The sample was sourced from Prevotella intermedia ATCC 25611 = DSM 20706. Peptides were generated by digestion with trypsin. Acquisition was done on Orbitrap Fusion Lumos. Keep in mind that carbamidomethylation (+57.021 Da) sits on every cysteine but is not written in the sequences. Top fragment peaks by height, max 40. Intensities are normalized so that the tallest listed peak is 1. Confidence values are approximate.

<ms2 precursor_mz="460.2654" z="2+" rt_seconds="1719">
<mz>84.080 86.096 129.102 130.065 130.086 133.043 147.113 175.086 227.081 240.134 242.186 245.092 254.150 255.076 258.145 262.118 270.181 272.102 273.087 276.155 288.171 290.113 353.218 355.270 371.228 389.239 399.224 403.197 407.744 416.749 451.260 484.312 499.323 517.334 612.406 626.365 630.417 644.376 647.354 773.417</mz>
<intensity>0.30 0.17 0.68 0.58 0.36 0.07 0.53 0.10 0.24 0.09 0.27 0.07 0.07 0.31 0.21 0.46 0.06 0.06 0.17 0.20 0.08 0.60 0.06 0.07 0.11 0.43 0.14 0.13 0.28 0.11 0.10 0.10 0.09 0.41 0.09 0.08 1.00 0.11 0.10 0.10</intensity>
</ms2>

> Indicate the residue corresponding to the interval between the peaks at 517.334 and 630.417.
Observed 113.083, residue mass 113.084, matched to leucine or isoleucine (L/I).

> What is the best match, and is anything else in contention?
SW[Oxidation]LKLEK
Probability: 90%

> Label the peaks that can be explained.
147.113: y1
276.155: y2
389.239: y3
517.334: y4
630.417: y5
416.749: y6 2+
290.113: b2
403.197: b3
644.376: b5
773.417: b6
129.102: y1-H2O
130.086: y1-NH3
258.145: y2-H2O
371.228: y3-H2O
499.323: y4-H2O
612.406: y5-H2O
407.744: y6-H2O 2+
272.102: b2-H2O
626.365: b5-H2O
262.118: a2
451.260: p-H2O 2+
242.186: internal-LK
355.270: internal-LKL
484.312: internal-LKLE
84.080: Imm-K-NH3
86.096: Imm-L/I

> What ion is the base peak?
The identity of the m/z 630.417 peak is y5: the last 5 residues (LKLEK), charge 1+.

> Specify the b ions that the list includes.
b2, b3, b5 and b6.

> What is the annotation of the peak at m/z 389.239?
The ion at m/z 389.239 is y3, corresponding to the last 3 residues (LEK), charge 1+.